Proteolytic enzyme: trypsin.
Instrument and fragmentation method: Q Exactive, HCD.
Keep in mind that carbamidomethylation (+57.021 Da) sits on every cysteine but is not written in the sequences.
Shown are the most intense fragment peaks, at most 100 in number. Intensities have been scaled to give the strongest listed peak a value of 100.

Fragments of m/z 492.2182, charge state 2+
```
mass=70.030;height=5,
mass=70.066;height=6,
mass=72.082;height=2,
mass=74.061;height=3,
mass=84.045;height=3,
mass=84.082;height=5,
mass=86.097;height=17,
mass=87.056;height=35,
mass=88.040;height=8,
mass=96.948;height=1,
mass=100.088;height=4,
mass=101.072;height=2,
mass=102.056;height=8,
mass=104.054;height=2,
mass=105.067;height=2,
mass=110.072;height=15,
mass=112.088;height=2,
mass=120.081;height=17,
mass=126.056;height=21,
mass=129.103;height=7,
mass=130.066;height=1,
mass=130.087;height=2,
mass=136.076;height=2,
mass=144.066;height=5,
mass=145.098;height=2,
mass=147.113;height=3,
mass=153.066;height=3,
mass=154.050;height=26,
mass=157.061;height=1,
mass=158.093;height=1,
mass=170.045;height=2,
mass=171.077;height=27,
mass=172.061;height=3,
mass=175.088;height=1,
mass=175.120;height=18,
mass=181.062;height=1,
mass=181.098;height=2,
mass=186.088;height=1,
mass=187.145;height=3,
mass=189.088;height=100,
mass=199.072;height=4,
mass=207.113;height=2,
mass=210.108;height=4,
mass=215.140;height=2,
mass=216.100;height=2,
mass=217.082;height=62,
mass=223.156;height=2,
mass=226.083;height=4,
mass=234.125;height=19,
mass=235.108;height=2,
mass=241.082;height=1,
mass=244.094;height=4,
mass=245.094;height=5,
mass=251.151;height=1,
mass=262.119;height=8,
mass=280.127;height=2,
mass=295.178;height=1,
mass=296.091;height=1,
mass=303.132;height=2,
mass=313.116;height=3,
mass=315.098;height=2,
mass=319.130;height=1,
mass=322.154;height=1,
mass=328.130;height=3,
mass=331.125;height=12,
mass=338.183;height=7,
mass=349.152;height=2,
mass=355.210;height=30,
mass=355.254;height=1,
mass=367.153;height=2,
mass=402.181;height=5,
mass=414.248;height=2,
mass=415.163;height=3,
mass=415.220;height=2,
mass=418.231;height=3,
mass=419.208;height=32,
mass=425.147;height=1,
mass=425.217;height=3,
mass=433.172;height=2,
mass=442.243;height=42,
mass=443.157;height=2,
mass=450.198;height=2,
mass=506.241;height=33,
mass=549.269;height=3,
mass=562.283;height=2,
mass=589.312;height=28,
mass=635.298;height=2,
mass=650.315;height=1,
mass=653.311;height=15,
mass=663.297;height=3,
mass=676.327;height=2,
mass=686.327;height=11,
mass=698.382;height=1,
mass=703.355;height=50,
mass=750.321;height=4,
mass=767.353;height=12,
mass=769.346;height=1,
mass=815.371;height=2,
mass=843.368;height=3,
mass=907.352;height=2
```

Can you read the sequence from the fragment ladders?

The precursor appears at m/z 492.2182 with charge 2+; its neutral mass is 982.422 Da.

The y ions, taken from the C-terminus, build up from water plus a proton (19.018):
y1 175.120: +156.102 = R
y2 322.154: +147.034 = M(+15.99)
y3 419.208: +97.054 = P
y4 506.241: +87.033 = S
y5 653.311: +147.070 = F
y6 767.353: +114.042 = N
From the final y ion to the full peptide (MH+): 216.08 = a gap that could be D + T, or E + S

b ladder as read from the N-terminus, with a proton (1.007) as the base:
b2 217.082: +216.075 = a gap that could be D + T, or E + S
b3 331.125: +114.043 = N

These steps get as far as {216.075}NFSPM[+15.9949]R, leaving the gaps open.

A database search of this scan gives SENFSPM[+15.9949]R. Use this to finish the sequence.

- SE: calculated 216.075, observed 216.075
Peptide mass: 982.418 Da (calculated).

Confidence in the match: very high
Peak annotations: 189.088 [a2], 217.082 [b2], 703.355 [y6-CH4SO], 442.243 [y4-CH4SO], 87.056 [Imm-N], 506.241 [y4], 419.208 [y3], 355.210 [y3-CH4SO], 589.312 [y5-CH4SO], 175.120 [y1], 120.081 [Imm-F], 653.311 [y5], 331.125 [b3], 767.353 [y6], 102.056 [Imm-E], 70.066 [Imm-P], 402.181 [y3-NH3], 750.321 [y6-NH3], 199.072 [b2-H2O], 84.045 [Imm-E-H2O], 313.116 [b3-H2O], 349.152 [NFS internal], 104.054 [Imm-M], 112.088 [Imm-R-NH3], 303.132 [a3], 635.298 [y5-H2O], 158.093 [y1-NH3], 322.154 [y2]